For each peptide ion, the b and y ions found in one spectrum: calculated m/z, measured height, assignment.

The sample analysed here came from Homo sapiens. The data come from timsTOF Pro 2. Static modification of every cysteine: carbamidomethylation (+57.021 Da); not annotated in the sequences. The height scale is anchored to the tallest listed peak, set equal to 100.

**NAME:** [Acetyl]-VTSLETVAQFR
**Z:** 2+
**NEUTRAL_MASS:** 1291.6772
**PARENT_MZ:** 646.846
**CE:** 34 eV
#peak_mz Height Ion
243.134 17 b2
330.166 66 b3
443.250 21 b4
572.293 10 b5
673.340 4 b6
721.399 36 y6
850.442 100 y7
963.526 34 y8
1050.558 12 y9
1151.605 7 y10

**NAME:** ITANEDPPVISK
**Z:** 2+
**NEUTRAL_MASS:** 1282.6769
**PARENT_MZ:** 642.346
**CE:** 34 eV
#peak_mz Height Ion
234.145 29 y2
347.229 30 y3
446.297 21 y4
529.262 23 b5
543.350 16 y5
640.403 100 y6
644.289 19 b6
755.430 61 y7
838.394 17 b8
884.472 9 y8
937.463 9 b9
998.515 35 y9
1050.547 26 b10
1069.552 10 y10
1137.579 21 b11
1170.600 18 y11

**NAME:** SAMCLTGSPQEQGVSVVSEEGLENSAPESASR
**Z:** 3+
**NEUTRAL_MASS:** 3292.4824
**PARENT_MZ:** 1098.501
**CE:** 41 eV
#peak_mz Height Ion
420.220 23 y4
450.148 18 b4
563.232 27 b5
609.291 31 y12²⁺
646.315 100 y6
664.279 29 b6
673.813 22 y13²⁺
717.353 12 y7
738.334 43 y14²⁺
781.850 18 y15²⁺
804.385 15 y8
808.333 18 b8
831.384 22 y16²⁺
905.386 27 b9
918.428 12 y9
1047.470 18 y10
1066.509 4 y21²⁺
1131.030 19 y22²⁺
1160.554 17 y11
1162.487 14 b11
1217.576 16 y12
1243.586 20 y24²⁺
1290.545 29 b12
1315.612 20 y26²⁺
1446.635 16 b14
1562.693 7 y15

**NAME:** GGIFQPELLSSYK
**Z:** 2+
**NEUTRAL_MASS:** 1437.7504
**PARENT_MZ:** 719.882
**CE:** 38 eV
#peak_mz Height Ion
228.134 63 b3
375.203 50 b4
484.240 93 y4
503.261 65 b5
597.324 66 y5
710.408 83 y6
936.504 100 y8
1064.562 55 y9

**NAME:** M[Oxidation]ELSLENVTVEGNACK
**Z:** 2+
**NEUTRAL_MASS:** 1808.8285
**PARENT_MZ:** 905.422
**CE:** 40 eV
#peak_mz Height Ion
277.085 27 b2
307.143 24 y2
390.169 100 b3
477.201 22 b4
492.223 29 y4
549.245 40 y5
590.285 28 b5
678.288 26 y6
719.328 11 b6
777.356 16 y7
833.371 28 b7
878.404 29 y8
932.439 20 b8
977.472 13 y9
1091.515 14 y10
1220.558 16 y11
1333.642 10 y12
1533.758 16 y14

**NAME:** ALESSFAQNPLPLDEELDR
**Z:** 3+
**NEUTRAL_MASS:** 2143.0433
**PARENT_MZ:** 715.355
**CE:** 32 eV
#peak_mz Height Ion
403.230 29 y3
493.743 58 y8²⁺
532.273 29 y4
661.315 42 y5
706.341 27 b7
776.342 57 y6
834.399 57 b8
889.426 38 y7
948.442 35 b9
986.479 100 y8
1045.495 47 b10
1099.563 34 y9
1158.579 33 b11
1196.616 27 y10
1310.659 40 y11

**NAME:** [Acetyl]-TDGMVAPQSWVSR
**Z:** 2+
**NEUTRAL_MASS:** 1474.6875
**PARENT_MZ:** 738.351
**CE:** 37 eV
#peak_mz Height Ion
316.114 100 b3
447.154 65 b4
617.260 43 b6
842.371 46 b8
859.442 61 y7
1029.548 36 y9
1217.609 32 y11